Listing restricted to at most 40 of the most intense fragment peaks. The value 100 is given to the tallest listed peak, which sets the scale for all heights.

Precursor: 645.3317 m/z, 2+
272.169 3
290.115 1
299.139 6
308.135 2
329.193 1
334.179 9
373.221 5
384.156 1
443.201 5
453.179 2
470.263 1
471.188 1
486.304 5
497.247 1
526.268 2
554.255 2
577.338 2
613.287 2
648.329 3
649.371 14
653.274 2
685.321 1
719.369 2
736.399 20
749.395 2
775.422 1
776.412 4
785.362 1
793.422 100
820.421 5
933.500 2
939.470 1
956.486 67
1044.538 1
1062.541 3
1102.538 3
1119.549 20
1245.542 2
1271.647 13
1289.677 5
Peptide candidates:
- GLYYGSYITPR (confidence 99%)
Mods: none
Molecular formula: C61H88N14O17
Theoretical neutral mass: 1288.6452 Da
Share of listed intensity explained: 79%
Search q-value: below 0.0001
Source protein: Cytochrome b (cob, A0A222AK31)
Residues: 99-109
Protein's organism: Phytophthora nicotianae
Annotated peaks: 272.169 is y2, 373.221 is y3, 486.304 is y4, 649.371 is y5, 736.399 is y6, 793.422 is y7, 956.486 is y8, 1119.549 is y9, 334.179 is b3, 497.247 is b4, 554.255 is b5, 719.369 is y6-17, 775.422 is y7-18, 939.470 is y8-17, 1102.538 is y9-17, 526.268 is a5, 384.156 is internal YYG, 471.188 is internal YYGS
Looks chimeric with: LLELTAGTTDVR, charge 2, m/z 644.86; its peaks: 648.329 is y6, 820.421 is y8, 933.500 is y9, 1062.541 is y10

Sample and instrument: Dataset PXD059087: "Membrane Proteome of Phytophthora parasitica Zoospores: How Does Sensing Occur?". Species sampled: Phytophthora nicotianae. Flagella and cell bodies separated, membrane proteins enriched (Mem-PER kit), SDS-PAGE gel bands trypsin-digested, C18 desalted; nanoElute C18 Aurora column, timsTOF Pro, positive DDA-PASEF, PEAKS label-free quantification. Experimental condition: material: zoospore flagella membrane fraction; time: zoospore stage; medium: V8 liquid medium, then 2% water agar for 7 days, zoospores released in water; extract: membrane-enriched (Mem-PER), SDS-PAGE gel band in-gel tryptic digest. Digestion: trypsin. The experiment used timsTOF Pro as its mass spectrometer.